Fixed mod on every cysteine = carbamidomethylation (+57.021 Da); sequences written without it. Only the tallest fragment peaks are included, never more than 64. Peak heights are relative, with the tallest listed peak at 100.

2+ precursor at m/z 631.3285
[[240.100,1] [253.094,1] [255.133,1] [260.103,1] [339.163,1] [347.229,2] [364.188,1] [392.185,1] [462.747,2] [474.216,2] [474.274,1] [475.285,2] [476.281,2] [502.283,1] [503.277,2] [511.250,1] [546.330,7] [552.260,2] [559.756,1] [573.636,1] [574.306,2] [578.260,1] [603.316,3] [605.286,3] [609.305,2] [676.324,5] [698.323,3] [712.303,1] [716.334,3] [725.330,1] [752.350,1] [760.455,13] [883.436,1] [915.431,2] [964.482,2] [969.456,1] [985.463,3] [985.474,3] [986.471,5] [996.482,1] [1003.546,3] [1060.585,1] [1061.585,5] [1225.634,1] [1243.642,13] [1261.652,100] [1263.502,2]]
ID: GGSGGWK[hydroxyisobutyryl]AQVTK
ID confidence: 0.90
Molecular formula: C55H88N16O18
Calculated monoisotopic mass: 1260.6462 Da
Backbone bonds with an ion: 7 of 11
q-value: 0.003
Source protein: Protein-glutamine gamma-glutamyltransferase K (Tgm1, Q9JLF6)
Residues: 187-198
Observed mass: 1260.642 Da
Residues whose order the peaks leave open: G5-W6, V10-K12
Assigned peaks: {"y3 +VTK": 347.23, "y4 +Q": 475.29, "y5 +A": 546.33, "y6 +K[hydroxyisobutyryl]": 760.46, "y8 +GW": 1003.55, "y8(2+)": 502.28, "y9 +G": 1060.59, "y10(2+) +S": 574.31, "b7": 716.33, "b9 +AQ": 915.43, "b7-H2O": 698.32, "b10-H2O": 996.48, "p": 1261.65}

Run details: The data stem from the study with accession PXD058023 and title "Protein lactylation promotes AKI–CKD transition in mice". Sample species: Mus musculus. Sample details: material: kidney. Protease used: trypsin. What were the spectra measured on? timsTOF Pro. The peak lists were processed by MaxQuant, which moves fragments of known charge to their 1+ m/z.